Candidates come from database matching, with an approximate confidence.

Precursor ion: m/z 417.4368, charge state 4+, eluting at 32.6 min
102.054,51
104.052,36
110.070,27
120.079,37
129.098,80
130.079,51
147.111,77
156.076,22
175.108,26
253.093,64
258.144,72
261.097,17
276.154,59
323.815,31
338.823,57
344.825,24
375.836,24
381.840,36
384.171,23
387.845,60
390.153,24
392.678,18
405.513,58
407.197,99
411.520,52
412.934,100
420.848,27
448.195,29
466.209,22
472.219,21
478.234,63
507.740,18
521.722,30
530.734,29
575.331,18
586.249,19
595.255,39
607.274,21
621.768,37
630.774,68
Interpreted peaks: 102.05 [immonium E], 104.05 [immonium M], 110.07 [immonium H], 120.08 [immonium F], 147.11 [y1+], 253.09 [b2+], 258.14 [y2-H2O+], 276.15 [y2+], 390.15 [b3+], 392.68 [b6++], 407.20 [y3+], 412.93 [precursor-H2O++++], 420.85 [b10+++], 466.21 [b7++], 472.22 [y11+++], 478.23 [y4+], 521.72 [b8-H2O++], 530.73 [b8++], 586.25 [b9-H2O++], 595.26 [b9++], 607.27 [y5+], 621.77 [b10-H2O++], 630.77 [b10++]
Assignment: DHHEHKFEEAMEK (prob. 99%)
Mods: none | Elemental formula: C71H103N21O24S | Error: -1.5 ppm | Explained intensity: 62% | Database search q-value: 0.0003 | Protein match: F-BAR domain-containing protein (HPBE_LOCUS9834, A0A3P7ZEG5) | Species: Heligmosomoides polygyrus | Order taken from the database: D1-H2, E4-K6

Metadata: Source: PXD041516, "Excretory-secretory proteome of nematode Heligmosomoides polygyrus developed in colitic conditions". The sample originates from Heligmosomoides polygyrus bakeri. The protease used was trypsin. Run on LTQ Orbitrap Elite.